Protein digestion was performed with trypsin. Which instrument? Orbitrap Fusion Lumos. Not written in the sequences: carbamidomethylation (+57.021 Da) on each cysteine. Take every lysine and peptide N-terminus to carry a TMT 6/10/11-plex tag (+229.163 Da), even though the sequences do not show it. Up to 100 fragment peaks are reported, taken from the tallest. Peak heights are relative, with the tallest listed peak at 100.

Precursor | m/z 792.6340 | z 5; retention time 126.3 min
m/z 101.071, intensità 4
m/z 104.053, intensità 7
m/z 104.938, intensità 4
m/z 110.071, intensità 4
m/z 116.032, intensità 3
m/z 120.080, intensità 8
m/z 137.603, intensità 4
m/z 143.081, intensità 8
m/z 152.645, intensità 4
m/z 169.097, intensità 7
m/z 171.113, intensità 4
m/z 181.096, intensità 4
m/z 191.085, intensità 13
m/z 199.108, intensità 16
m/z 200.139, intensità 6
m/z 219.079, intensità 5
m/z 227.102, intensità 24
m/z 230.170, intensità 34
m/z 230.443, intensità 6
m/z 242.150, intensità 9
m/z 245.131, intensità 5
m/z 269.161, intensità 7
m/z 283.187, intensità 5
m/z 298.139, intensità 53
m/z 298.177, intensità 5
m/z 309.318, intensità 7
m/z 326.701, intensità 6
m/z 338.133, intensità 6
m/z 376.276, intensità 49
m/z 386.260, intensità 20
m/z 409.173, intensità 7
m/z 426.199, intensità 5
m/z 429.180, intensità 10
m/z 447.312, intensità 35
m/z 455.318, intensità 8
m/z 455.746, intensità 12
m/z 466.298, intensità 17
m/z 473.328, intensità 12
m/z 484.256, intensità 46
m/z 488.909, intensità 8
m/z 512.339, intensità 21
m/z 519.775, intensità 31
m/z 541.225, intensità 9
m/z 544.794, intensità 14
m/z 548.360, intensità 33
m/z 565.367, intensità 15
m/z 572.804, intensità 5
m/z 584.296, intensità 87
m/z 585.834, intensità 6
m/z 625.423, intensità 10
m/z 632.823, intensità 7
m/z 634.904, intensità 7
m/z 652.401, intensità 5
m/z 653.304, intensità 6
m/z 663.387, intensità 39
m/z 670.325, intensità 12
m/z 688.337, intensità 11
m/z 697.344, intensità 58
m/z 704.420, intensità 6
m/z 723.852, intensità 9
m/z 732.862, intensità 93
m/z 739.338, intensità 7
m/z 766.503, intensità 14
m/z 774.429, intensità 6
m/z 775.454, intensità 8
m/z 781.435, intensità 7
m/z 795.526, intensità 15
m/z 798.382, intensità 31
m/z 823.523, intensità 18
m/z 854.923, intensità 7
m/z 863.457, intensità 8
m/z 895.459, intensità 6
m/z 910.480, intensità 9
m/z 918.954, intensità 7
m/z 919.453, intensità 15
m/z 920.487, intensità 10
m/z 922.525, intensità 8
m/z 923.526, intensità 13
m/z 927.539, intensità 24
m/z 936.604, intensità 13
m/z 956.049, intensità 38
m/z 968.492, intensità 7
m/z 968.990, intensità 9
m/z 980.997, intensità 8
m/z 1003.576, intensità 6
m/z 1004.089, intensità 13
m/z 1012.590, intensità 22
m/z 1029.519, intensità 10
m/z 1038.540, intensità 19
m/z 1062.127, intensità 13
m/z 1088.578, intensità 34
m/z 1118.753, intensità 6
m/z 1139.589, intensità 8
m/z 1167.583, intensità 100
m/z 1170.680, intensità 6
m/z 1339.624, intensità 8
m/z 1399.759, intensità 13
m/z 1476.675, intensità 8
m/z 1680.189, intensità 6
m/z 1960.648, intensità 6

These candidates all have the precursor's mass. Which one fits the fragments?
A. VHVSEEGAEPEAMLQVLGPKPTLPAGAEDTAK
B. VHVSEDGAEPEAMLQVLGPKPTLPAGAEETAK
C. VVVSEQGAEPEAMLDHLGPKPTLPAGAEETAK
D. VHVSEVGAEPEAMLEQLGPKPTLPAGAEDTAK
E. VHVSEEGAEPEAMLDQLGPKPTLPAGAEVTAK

Option A, VHVSEEGAEPEAMLQVLGPKPTLPAGAEDTAK.

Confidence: confident, 99%
Annotated peaks: 376.276 [y1], 447.312 [y2], 548.360 [y3], 663.387 [y4], 920.487 [y7], 1088.578 [y9], 544.794 [y9 2+], 1399.759 [y12], 927.539 [y14 2+], 956.049 [y15 2+], 1012.590 [y16 2+], 1062.127 [y17 2+], 466.298 [b2], 565.367 [b3], 283.187 [b3 2+], 652.401 [b4], 326.701 [b4 2+], 781.435 [b5], 910.480 [b6], 455.746 [b6 2+], 484.256 [b7 2+], 1038.540 [b8], 519.775 [b8 2+], 1167.583 [b9], 584.296 [b9 2+], 632.823 [b10 2+], 697.344 [b11 2+], 732.862 [b12 2+], 798.382 [b13 2+], 854.923 [b14 2+], 918.954 [b15 2+], 968.492 [b16 2+], 688.337 [b11-H2O 2+], 723.852 [b12-H2O 2+], 1139.589 [a9], 169.097 [internal PA], 171.113 [internal LG], 181.096 [internal PT-H2O], 199.108 [internal PT], 227.102 [internal EP], 242.150 [internal LQ], 245.131 [internal ML], 298.139 [internal AEP], 426.199 [internal PAGAE], 429.180 [internal PEAM], 455.318 [internal PK], 512.339 [internal GPK], 541.225 [internal PAGAED], 625.423 [internal LGPK], 670.325 [internal PEAMLQ], 766.503 [internal PKPTL], 101.071 [Q immonium], 104.053 [M immonium], 110.071 [H immonium], 230.170 [cleaved tag], 968.990 [b16 2+ isotope]